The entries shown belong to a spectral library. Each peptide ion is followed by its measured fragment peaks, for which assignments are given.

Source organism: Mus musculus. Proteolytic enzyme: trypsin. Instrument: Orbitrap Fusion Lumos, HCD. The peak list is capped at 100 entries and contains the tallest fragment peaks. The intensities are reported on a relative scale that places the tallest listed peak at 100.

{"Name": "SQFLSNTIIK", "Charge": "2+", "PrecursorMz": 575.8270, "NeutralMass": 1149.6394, "mass_to_charge": [120.081, 129.102, 130.086, 147.113, 155.081, 157.133, 159.092, 172.072, 173.092, 181.061, 183.077, 185.128, 186.089, 186.124, 188.103, 191.118, 198.087, 199.072, 201.087, 204.134, 216.098, 219.113, 226.083, 233.165, 244.098, 249.124, 257.161, 260.198, 277.119, 283.104, 285.155, 301.115, 302.150, 303.132, 330.146, 345.187, 346.142, 348.158, 351.169, 363.168, 368.193, 369.180, 372.199, 373.182, 386.206, 390.215, 391.164, 396.190, 397.177, 398.205, 414.204, 416.216, 448.183, 459.200, 466.737, 467.229, 471.235, 475.742, 503.298, 511.280, 516.248, 528.252, 529.299, 533.274, 545.274, 555.252, 560.320, 561.285, 563.284, 582.270, 583.257, 588.372, 600.281, 612.252, 630.253, 639.310, 656.324, 657.334, 658.354, 659.340, 674.361, 675.399, 676.370, 685.334, 747.345, 768.368, 785.394, 786.380, 788.487, 803.403, 804.390, 814.372, 837.463, 933.438, 935.554, 950.471, 966.512, 1021.505, 1046.584, 1152.560], "I": [100, 12, 5, 12, 15, 5, 12, 3, 33, 9, 14, 2, 3, 6, 2, 6, 2, 5, 20, 40, 32, 3, 3, 2, 2, 14, 2, 5, 19, 2, 10, 5, 5, 4, 7, 3, 3, 3, 5, 6, 4, 3, 3, 6, 2, 61, 3, 3, 2, 5, 5, 6, 4, 3, 2, 3, 5, 3, 6, 4, 4, 3, 3, 4, 4, 2, 28, 2, 3, 3, 2, 3, 3, 4, 22, 3, 2, 11, 5, 2, 49, 20, 3, 2, 3, 4, 18, 12, 16, 40, 3, 3, 2, 3, 31, 30, 3, 5, 3, 3], "assignment": ["imm F", "y1-18", "y1-17", "y1", "", "", "", "", "", "", "", "", "", "", "a2", "", "b2-18", "b2-17", "", "", "b2", "", "", "", "", "", "", "y2", "", "", "", "", "", "int(SNT)", "", "", "b3-17", "", "", "b3", "", "", "", "", "", "", "", "", "", "", "", "int(LSNT)", "", "", "", "", "", "", "", "", "", "", "", "", "b5-18", "", "", "", "b5", "", "", "y5", "", "", "", "", "", "", "", "", "", "y6", "", "", "", "", "", "", "y7", "", "", "", "", "", "y8", "", "", "", "y9-17", ""]}
Match confidence: confident, 99%

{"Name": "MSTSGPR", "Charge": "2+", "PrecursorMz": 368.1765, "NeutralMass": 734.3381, "mass_to_charge": [125.070, 127.086, 129.102, 140.082, 141.065, 143.081, 145.060, 146.063, 152.081, 153.067, 155.081, 158.092, 161.092, 171.076, 172.109, 173.074, 174.059, 175.119, 178.339, 189.086, 191.047, 191.085, 191.124, 201.070, 212.139, 213.125, 215.114, 219.079, 224.103, 227.107, 230.149, 237.135, 241.130, 250.132, 255.145, 258.105, 259.139, 269.162, 272.172, 284.647, 294.156, 295.140, 302.118, 312.167, 315.128, 329.193, 381.188, 398.216, 399.198, 416.225, 464.234, 473.244, 481.256, 482.230, 483.217, 499.260, 500.246, 517.271, 525.240, 527.258, 534.242, 542.271, 551.252, 556.298, 560.276, 562.286, 568.282, 569.272, 574.298, 586.292, 587.277, 604.303, 614.287], "I": [2, 2, 1, 3, 1, 4, 1, 31, 1, 1, 3, 4, 4, 6, 1, 2, 2, 9, 1, 3, 1, 23, 1, 6, 6, 1, 4, 6, 1, 1, 2, 1, 3, 1, 34, 2, 1, 2, 8, 7, 2, 2, 4, 26, 2, 17, 5, 3, 11, 41, 1, 7, 1, 2, 1, 4, 3, 48, 1, 1, 1, 1, 2, 2, 4, 2, 22, 2, 3, 11, 4, 100, 5], "assignment": ["", "int(GP-28)", "", "", "", "", "int(SG)", "", "", "", "int(GP)", "y1-17", "int(ST-28)", "int(ST-18)", "", "", "", "y1", "", "int(ST)", "", "a2", "", "b2-18", "", "", "", "b2", "", "", "", "", "", "y5-18^2", "y2-17", "", "y5^2", "", "y2", "", "", "", "b3-18", "y3-17", "", "y3", "", "y4-18", "y4-17", "y4", "", "", "", "", "", "y5-18", "y5-17", "y5", "", "", "", "", "", "", "", "", "", "", "", "y6-18", "y6-17", "y6", ""]}
Match confidence: confident, 99%

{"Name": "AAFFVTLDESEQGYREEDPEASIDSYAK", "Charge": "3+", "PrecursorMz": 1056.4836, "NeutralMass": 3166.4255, "mass_to_charge": [120.080, 129.102, 130.085, 136.075, 143.081, 147.112, 173.128, 178.296, 187.144, 200.141, 201.085, 201.123, 218.149, 227.102, 229.118, 242.113, 245.128, 247.142, 260.124, 260.196, 267.149, 290.150, 295.144, 298.139, 300.155, 318.181, 330.175, 344.197, 345.211, 348.191, 366.180, 367.169, 381.214, 385.173, 394.198, 409.224, 429.201, 437.219, 465.247, 468.244, 536.294, 583.275, 613.280, 696.353, 706.436, 707.433, 750.319, 783.379, 795.482, 854.418, 878.372, 916.400, 1052.573, 1053.564, 1080.516, 1081.518, 1083.494, 1087.980, 1088.487, 1094.443, 1095.442, 1152.501, 1153.516, 1196.535, 1199.630, 1209.997, 1210.518, 1223.467, 1224.493, 1228.555, 1267.052, 1267.582, 1308.566, 1313.703, 1317.026, 1317.573, 1318.108, 1327.643, 1338.514, 1339.506, 1367.099, 1367.653, 1399.761, 1400.752, 1440.633, 1451.615, 1452.586, 1453.561, 1529.766, 1537.673, 1552.646, 1553.636, 1585.795, 1586.814, 1612.885, 1613.881, 1614.877, 1651.689, 1652.696, 1685.879], "I": [100, 9, 9, 11, 6, 14, 5, 5, 6, 4, 6, 13, 20, 6, 18, 8, 16, 7, 5, 5, 25, 56, 17, 8, 12, 4, 8, 7, 7, 4, 7, 5, 9, 5, 5, 16, 13, 14, 5, 27, 4, 17, 7, 5, 6, 7, 7, 9, 4, 9, 5, 4, 4, 5, 30, 34, 6, 5, 8, 6, 6, 6, 6, 4, 10, 6, 15, 8, 9, 5, 8, 7, 4, 5, 5, 22, 18, 4, 12, 15, 10, 7, 7, 9, 6, 7, 11, 7, 4, 5, 15, 29, 12, 25, 4, 11, 15, 5, 12, 6], "assignment": ["imm F", "y1-18", "y1-17", "imm Y", "b2", "y1", "", "", "", "", "", "y2-17", "y2", "", "", "", "", "", "", "", "", "b3", "", "int(PEA)", "", "", "", "", "", "int(FVT)", "int(AFF)", "", "y3", "int(PEAS)", "", "a4", "", "b4", "int(AFFV)", "y4", "b5", "y5", "int(PEASID)", "y6", "", "", "", "y7", "", "y8", "y15-17^2", "", "", "", "y10", "b10", "", "", "", "", "", "", "", "", "", "", "", "", "", "", "", "", "", "", "", "", "", "", "", "", "", "", "", "", "", "", "", "", "", "", "", "", "", "", "", "", "", "", "", ""]}
Match confidence: confident, 99%

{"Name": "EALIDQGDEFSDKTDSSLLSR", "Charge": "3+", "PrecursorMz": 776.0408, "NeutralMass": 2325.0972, "mass_to_charge": [120.081, 129.102, 133.061, 136.076, 143.118, 147.113, 155.081, 171.114, 173.059, 173.093, 175.119, 178.341, 183.077, 183.113, 185.166, 199.181, 200.140, 201.087, 201.124, 227.067, 227.175, 228.135, 229.119, 244.093, 245.078, 245.127, 262.150, 268.165, 282.184, 284.090, 296.162, 301.115, 302.103, 311.139, 314.173, 319.163, 341.220, 342.204, 353.220, 375.235, 381.248, 399.123, 413.135, 416.143, 466.230, 488.317, 491.264, 503.778, 510.147, 575.346, 604.807, 662.385, 678.346, 678.848, 721.331, 733.868, 734.351, 742.868, 743.365, 758.394, 800.374, 820.390, 828.889, 829.393, 834.395, 835.398, 875.397, 878.456, 883.918, 884.410, 892.917, 893.420, 910.928, 911.413, 932.921, 941.425, 941.923, 942.408, 950.432, 968.509, 989.518, 998.470, 1006.546, 1006.977, 1007.506, 1047.459, 1063.998, 1064.474, 1081.512, 1082.504, 1121.575, 1190.599, 1194.536, 1208.606, 1211.532, 1324.608, 1355.669, 1484.706, 1600.752, 1656.745], "I": [17, 23, 10, 10, 5, 10, 13, 8, 5, 46, 19, 6, 26, 11, 6, 28, 46, 100, 13, 7, 9, 25, 9, 20, 12, 5, 17, 8, 8, 9, 14, 12, 10, 7, 39, 8, 21, 10, 17, 15, 7, 7, 9, 8, 16, 7, 9, 7, 5, 9, 6, 59, 11, 12, 6, 9, 8, 14, 15, 5, 9, 6, 29, 37, 6, 10, 9, 71, 11, 42, 14, 19, 6, 8, 8, 10, 15, 8, 60, 6, 5, 7, 45, 16, 42, 7, 6, 29, 27, 54, 32, 8, 7, 65, 41, 18, 30, 11, 6, 14], "assignment": ["imm F", "", "", "", "", "", "", "", "", "a2", "y1", "", "b2-18", "int(SL-18)", "", "int(LI-28)", "", "b2", "int(SL)", "int(DE-18)", "int(LI)", "", "int(ID)", "int(DQ)", "int(DE)", "y2-17", "y2", "", "", "", "b3-18", "int(DQG)", "", "", "b3", "", "", "int(LID)", "", "y3", "", "", "", "int(DQGD)", "", "y4", "", "y9^2", "", "y5", "y11^2", "y6", "y12^2", "y12^2 M+1", "", "y13-18^2", "y13-17^2", "y13^2", "y13^2 M+1", "", "y14^2", "y15-17^2", "y15^2", "y15^2 M+1", "", "", "", "y8", "y16-18^2", "y16-17^2", "y16^2", "y16^2 M+1", "", "", "", "y17-18^2", "y17-17^2", "", "y17^2", "", "y9-17", "y18-17^2", "y9", "y18^2", "", "", "", "", "", "", "y10", "y11-18", "", "y11", "", "", "y12", "y13", "", "y15"]}
Match confidence: confident, 99%